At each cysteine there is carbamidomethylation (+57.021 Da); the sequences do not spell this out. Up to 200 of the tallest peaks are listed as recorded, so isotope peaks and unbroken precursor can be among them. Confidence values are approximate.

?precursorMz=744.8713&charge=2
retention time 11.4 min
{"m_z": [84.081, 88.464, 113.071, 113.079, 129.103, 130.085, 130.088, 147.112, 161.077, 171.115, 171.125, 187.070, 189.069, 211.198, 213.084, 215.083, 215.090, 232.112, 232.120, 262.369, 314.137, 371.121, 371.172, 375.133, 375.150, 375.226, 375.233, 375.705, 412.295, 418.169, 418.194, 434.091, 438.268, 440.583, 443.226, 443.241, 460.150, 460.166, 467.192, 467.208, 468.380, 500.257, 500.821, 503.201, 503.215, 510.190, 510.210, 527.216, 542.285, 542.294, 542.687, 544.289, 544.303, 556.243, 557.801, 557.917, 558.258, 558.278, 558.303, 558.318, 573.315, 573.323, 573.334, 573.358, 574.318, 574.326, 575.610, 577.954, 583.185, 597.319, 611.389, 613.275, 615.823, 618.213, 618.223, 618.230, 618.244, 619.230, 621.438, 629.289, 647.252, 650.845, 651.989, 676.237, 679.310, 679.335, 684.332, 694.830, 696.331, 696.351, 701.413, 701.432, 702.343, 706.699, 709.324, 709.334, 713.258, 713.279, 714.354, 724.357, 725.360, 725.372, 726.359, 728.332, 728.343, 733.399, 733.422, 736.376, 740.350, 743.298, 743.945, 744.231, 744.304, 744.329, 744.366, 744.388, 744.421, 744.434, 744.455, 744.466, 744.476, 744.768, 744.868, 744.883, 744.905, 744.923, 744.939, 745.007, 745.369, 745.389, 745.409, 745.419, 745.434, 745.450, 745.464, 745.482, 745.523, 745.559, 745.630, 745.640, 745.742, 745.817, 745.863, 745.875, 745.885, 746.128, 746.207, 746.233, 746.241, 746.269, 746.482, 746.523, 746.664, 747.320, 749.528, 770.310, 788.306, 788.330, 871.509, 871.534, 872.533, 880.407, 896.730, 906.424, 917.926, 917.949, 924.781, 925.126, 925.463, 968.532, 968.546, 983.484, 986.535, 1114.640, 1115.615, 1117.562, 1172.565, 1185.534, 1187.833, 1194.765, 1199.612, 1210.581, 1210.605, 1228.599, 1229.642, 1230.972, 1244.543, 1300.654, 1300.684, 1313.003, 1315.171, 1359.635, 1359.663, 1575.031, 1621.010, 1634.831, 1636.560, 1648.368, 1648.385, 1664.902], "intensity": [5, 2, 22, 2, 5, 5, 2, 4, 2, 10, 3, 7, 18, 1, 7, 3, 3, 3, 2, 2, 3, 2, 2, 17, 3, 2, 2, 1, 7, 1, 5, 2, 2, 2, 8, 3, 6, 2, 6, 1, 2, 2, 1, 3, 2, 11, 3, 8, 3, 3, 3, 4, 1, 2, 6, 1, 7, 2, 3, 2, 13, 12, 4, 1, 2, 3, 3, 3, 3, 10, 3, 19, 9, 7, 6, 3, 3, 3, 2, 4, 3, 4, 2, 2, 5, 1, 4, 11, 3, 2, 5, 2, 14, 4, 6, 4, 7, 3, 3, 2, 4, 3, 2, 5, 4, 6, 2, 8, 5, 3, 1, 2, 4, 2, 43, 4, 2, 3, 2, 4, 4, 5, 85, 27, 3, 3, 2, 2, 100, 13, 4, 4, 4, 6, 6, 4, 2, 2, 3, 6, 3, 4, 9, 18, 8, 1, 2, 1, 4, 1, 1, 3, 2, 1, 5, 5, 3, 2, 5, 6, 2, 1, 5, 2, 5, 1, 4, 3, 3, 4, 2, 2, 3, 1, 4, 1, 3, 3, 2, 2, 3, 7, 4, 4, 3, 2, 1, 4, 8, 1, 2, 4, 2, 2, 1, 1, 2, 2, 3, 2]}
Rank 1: GMADQDGLKPTIDK (very high)
Calculated mass: 1487.7290 Da | Share of listed intensity explained: 21% | Bond coverage: 9 of 13 | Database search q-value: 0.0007 | Protein's organism: Homo sapiens | Order not fixed by the main ion series: G1-M2, G7-L8, P10-T11, I12-D13
Peak identities:
84.081: immonium K-NH3
129.103: y1-H2O
130.085: y1-NH3
147.112: y1
161.077: a2
189.069: b2
232.112: a3
375.133: b4
375.226: y3
503.201: b5
557.801: y10++
573.323: y5
618.223: b6
619.230: b6 13C
650.845: y12++
701.413: y6
744.868: parent++
770.310: b8-H2O
788.330: b8
871.534: y8
872.533: y8 13C
968.532: y9-H2O
986.535: y9
1210.581: b12-NH3
1229.642: y11
1300.684: y12

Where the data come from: The sample material stems from Homo sapiens. The sample: run type: pooled QC; method: iterative MS/MS, 8 µl injection, HSA/immunoglobulin depleted. The proteins had been digested by trypsin. The fragments were produced by CID.